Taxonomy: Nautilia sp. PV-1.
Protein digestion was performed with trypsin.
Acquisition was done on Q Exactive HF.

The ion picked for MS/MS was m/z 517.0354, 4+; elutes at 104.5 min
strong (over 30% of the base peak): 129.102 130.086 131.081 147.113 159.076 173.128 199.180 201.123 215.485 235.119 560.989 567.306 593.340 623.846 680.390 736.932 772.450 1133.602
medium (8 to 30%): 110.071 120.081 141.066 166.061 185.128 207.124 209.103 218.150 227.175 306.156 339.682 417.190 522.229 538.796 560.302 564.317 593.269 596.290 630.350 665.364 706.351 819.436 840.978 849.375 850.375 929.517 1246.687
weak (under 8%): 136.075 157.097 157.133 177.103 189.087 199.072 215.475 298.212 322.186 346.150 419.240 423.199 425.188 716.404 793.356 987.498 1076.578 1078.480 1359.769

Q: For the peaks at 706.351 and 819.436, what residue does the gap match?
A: Gap: 113.085 | Match: leucine or isoleucine (L/I) | Residue mass: 113.084

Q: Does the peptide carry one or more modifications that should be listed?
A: The answer is no.

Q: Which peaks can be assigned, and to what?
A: y1 +K = 147.113, y2 +A = 218.150, y6 = 560.302, y7 +R = 716.404, y9 +NV = 929.517, y10 +F = 1076.578, y10++ = 538.796, y11 +G = 1133.602, y11++ = 567.306, y12 +L = 1246.687, y12++ = 623.846, y13 +I = 1359.769, y13++ = 680.390, y14++ +I = 736.932, y15++ +A = 772.450, y16++ +H = 840.978, y16+++ = 560.989, y17+++ +P = 593.340, y19+++ +SE = 665.364, b2 +AS = 159.076, b5 +EPH = 522.229, b6 +A = 593.269, b7 +I = 706.351, b8 +I = 819.436, y1-H2O = 129.102, y1-NH3 = 130.086, y2-NH3 = 201.123, b2-H2O = 141.066, a2 = 131.081, internal AI-CO = 157.133, internal AI = 185.128, internal TS = 189.087, internal II-CO = 199.180, internal PH-CO = 207.124, internal HA = 209.103, internal II = 227.175, internal PH = 235.119, internal AII = 298.212, internal PHA = 306.156, internal HAI = 322.186, internal PHAI = 419.240, imm. H = 110.071, imm. F = 120.081

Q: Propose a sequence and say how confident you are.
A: ASEPHAIILGFNVRPTSGAK
Conf.: confident

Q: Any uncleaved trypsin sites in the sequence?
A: No missed sites.

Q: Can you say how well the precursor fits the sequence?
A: Taking 517.0352 as the calculated m/z, the error equals +0.4 ppm.

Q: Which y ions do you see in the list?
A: y1, y2, y6, y7, y9, y10, y11, y12, y13, y14, y15, y16, y17 and y19.

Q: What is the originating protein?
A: Translation initiation factor IF-2 (infB, B9L6E4, Nautilia profundicola), residues 660 to 679.